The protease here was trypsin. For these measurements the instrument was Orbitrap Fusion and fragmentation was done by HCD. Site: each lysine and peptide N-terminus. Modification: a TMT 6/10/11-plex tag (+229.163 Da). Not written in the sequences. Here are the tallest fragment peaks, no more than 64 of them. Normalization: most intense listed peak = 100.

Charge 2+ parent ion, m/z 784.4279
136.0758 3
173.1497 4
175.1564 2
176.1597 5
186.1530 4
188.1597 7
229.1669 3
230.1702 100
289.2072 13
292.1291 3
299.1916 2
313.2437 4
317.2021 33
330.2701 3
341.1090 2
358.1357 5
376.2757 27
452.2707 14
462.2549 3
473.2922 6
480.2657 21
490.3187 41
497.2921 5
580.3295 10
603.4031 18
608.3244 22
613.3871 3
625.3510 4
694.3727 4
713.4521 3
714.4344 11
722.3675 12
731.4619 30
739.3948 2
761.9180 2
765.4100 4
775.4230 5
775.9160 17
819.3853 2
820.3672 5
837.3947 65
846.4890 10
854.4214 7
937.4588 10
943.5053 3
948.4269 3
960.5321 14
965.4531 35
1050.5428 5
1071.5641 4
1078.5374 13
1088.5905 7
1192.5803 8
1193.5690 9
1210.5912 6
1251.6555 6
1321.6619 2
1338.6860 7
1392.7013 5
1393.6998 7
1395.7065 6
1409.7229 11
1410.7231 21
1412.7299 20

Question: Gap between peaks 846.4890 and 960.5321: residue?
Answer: The distance between the peaks is 114.0431, which fits the residue mass of asparagine (N), 114.0429.

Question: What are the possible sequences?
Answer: SYQNDQINK 99%

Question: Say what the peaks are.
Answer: {"136.0758": "immonium Y", "230.1702": "tag ion", "289.2072": "a1", "292.1291": "int YQ", "317.2021": "b1", "358.1357": "int QND", "376.2757": "y1", "452.2707": "a2", "462.2549": "b2-H2O", "473.2922": "y2-NH3", "480.2657": "b2", "490.3187": "y2", "580.3295": "a3", "603.4031": "y3", "608.3244": "b3", "694.3727": "a4", "713.4521": "y4-H2O", "714.4344": "y4-NH3", "722.3675": "b4", "731.4619": "y4", "775.4230": "prec-H2O++", "775.9160": "prec-NH3++", "819.3853": "b5-H2O", "820.3672": "b5-NH3", "837.3947": "b5", "846.4890": "y5", "937.4588": "a6", "943.5053": "y6-NH3", "948.4269": "b6-NH3", "960.5321": "y6", "965.4531": "b6", "1050.5428": "a7", "1071.5641": "y7-NH3", "1078.5374": "b7", "1088.5905": "y7", "1192.5803": "b8", "1251.6555": "y8"}

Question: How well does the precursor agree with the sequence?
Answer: Since the calculated m/z is 784.4277, the error works out to +0.3 ppm.